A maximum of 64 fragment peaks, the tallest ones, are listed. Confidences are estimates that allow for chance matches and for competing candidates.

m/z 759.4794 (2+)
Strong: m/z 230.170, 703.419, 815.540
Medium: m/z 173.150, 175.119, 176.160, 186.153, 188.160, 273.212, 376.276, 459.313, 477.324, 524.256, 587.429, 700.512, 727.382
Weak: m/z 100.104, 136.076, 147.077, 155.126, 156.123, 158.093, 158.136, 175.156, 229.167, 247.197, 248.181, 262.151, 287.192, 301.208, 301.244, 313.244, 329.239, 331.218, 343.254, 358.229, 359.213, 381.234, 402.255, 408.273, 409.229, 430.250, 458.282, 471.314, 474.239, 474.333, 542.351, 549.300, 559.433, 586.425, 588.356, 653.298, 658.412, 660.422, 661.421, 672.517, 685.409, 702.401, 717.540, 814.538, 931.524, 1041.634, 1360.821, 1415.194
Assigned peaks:
m/z 376.276: y1 +K(tmt)
m/z 477.324: y2 +T
m/z 703.419: y4 +PE
m/z 931.524: y6 +LD
m/z 587.429: b1 +(tmt)-K(tmt)
m/z 700.512: b2 +L
m/z 815.540: b3 +D
m/z 1041.634: b5 +PE
m/z 459.313: y2-H2O
m/z 588.356: y3-H2O
m/z 685.409: y4-H2O
m/z 559.433: a1
m/z 672.517: a2
m/z 230.170: tag ion
Assignment: (tmt)-K(tmt)LDPETK(tmt) - 0.95
Chemical formula: C60[13C]12H123N12[15N]3O19
Calculated mass: 1516.9433 Da
Error: +0.6 ppm
Intensity explained: 58%
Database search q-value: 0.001

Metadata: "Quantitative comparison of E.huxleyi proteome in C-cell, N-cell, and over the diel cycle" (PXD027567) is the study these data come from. Taxonomy: Emiliania huxleyi. Proteins were subjected to digestion with trypsin. The peptide ions were fragmented by HCD; the mass spectrometer was Q Exactive HF.